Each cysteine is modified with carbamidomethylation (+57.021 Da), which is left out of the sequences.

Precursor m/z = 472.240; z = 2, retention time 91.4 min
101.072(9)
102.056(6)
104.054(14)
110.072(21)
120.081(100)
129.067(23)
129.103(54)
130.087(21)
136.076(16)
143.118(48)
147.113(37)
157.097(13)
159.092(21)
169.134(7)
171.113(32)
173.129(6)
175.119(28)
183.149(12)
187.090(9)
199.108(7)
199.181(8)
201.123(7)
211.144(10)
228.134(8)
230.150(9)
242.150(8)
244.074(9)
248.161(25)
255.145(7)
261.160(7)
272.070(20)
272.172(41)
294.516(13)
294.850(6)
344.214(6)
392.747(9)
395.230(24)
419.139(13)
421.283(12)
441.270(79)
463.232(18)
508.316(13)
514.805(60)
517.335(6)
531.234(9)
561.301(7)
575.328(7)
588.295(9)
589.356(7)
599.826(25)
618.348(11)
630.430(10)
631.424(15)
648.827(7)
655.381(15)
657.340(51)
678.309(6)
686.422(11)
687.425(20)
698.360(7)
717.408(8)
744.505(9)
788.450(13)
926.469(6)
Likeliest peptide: QCFLFTK
Probability correct: 99%
Close rivals: n/a
PTMs: only the fixed ones
Elemental formula: C44H66N10O11S
Calculated monoisotopic mass: 942.4633 Da
Intensity explained: 32%
Neutral mass: 942.465 Da
Order taken from the database: Q1-C2
Peak annotations:
147.113 → y1
248.161 → y2
395.230 → y3
508.316 → y4
655.381 → y5
129.103 → y1-H2O
130.087 → y1-NH3
230.150 → y2-H2O
272.070 → b2-NH3
419.139 → b3-NH3
531.234 → b4-H2O
678.309 → b5-H2O
101.072 → a1
463.232 → parent-H2O^2+
120.081 → Imm-F

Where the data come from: The sample was prepared from Homo sapiens. Sample details: material: brain tissue; clinical group: idiopathic Parkinson's disease. The protease used was trypsin. For these measurements the instrument was Q Exactive HF and fragmentation was done by HCD.